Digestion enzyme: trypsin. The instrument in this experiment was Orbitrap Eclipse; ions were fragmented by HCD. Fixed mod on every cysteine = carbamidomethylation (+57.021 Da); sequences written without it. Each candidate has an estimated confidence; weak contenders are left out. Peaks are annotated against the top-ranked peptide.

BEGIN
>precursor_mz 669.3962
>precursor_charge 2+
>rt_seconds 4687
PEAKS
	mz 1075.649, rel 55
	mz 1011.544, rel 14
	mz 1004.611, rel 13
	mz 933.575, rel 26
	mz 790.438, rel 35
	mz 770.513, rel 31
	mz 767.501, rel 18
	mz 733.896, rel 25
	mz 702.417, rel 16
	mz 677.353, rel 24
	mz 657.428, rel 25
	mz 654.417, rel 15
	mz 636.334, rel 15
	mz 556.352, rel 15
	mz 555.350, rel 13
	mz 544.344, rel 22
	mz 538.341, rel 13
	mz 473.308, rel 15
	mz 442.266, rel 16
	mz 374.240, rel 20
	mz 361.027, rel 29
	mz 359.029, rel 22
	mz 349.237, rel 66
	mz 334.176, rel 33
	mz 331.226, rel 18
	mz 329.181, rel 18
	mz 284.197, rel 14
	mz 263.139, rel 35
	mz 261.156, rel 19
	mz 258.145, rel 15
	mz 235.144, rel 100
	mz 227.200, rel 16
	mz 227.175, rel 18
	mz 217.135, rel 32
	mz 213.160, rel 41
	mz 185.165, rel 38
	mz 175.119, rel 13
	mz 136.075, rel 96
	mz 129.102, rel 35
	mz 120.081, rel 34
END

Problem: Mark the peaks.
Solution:
ion	m/z
y3 +GGK	261.156
y4 +L	374.240
y5 +V	473.308
y6 +A	544.344
y7 +L	657.428
y8 +L	770.513
y9 +Y	933.575
y10 +A	1004.611
y11 +A	1075.649
b2 +YV	263.139
b3 +A	334.176
y1-H2O	129.102
a2	235.144
int VL-CO	185.165
int VL	213.160
int LL	227.175
int LAV	284.197
imm. Y	136.075

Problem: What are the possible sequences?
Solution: YVAAYLLAVLGGK
P(correct): 0.99
Not ruled out: none

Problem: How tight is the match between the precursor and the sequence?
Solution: Theory gives m/z 669.3950; the error is then +1.8 ppm.

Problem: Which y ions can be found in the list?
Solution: y3, y4, y5, y6, y7, y8, y9, y10 and y11.